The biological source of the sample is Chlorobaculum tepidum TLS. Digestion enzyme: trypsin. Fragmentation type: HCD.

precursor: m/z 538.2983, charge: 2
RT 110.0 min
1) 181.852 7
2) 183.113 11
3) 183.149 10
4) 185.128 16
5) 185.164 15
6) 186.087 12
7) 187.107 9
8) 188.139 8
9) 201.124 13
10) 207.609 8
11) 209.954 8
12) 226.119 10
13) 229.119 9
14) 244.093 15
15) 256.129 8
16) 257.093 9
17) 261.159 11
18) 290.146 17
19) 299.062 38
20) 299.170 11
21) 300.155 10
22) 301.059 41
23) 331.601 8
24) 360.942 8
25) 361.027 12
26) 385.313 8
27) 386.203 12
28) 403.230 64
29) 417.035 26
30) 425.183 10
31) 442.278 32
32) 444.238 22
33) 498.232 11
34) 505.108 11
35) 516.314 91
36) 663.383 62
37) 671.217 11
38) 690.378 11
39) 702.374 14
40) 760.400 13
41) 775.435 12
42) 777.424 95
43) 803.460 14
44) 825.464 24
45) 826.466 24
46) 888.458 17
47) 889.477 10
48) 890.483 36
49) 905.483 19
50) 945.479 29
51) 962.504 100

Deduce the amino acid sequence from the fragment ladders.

For the precursor at m/z 538.2983 in charge state 2+, the neutral mass is 1074.582 Da.

y series, read from the C-terminus, starting from water plus a proton (19.018):
y2 290.146: +271.128 = a gap that fits D + R (order open)
y3 403.230: +113.084 = L/I
y4 516.314: +113.084 = L/I
y5 663.383: +147.069 = F
y6 777.424: +114.041 = N
y7 905.483: +128.059 = Q
y8 962.504: +57.021 = G
Going from the last y ion to the whole peptide (MH+): 113.09 = L/I

Result: LGQNFLL(271.128 Da), incomplete where a mass is shown. L = Leu or Ile.

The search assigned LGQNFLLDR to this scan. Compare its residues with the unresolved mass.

271.128: DR, 271.128 by calculation
Whole peptide: calculated 1074.582 Da, measured 1074.582.

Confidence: 99%
Fragment annotation:
- 186.087: internal GQ
- 201.124: internal LD-CO
- 229.119: internal LD
- 261.159: internal FL
- 290.146: y2
- 299.170: b3
- 386.203: y3-NH3
- 403.230: y3
- 444.238: y7-H2O++
- 516.314: y4
- 663.383: y5
- 760.400: y6-NH3
- 777.424: y6
- 888.458: y7-NH3
- 905.483: y7
- 945.479: y8-NH3
- 962.504: y8